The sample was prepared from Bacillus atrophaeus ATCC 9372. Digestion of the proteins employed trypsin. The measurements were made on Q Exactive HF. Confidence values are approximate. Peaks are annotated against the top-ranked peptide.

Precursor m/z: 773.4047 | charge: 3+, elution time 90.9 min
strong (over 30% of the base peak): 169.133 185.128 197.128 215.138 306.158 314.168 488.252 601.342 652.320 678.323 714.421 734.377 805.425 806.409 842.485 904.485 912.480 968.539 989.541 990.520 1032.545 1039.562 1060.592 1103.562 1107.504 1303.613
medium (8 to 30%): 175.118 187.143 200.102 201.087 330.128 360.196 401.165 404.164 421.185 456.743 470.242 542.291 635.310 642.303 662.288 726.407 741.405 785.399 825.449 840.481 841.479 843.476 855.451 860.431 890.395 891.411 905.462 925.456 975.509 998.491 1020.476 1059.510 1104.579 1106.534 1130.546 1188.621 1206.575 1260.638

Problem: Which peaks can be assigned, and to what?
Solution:
175.118,y1
360.196,y3
488.252,y4
601.342,y5
714.421,y6
842.485,y7
989.541,y8
1060.592,y9
200.102,b3
726.407,b8
855.451,b9
912.480,b10
456.743,b10²⁺
1059.510,b11
1130.546,b12
470.242,y4-H2O
825.449,y7-NH3

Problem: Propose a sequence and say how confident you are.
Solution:
#1 AGAKVEGIEGM(+15.99)AQAFQLIQQGR - firm, 99%

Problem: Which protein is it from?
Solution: Cystine ABC transporter (Substrate-binding lipoprotein) (BATR1942_20480, A0ABM5M4V6), residues 170 to 191.

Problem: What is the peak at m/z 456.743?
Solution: mz=456.743; ion=b10²⁺; description=the first 10 residues (AGAKVEGIEG), charge 2+

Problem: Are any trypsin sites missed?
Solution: 1 missed, following K4.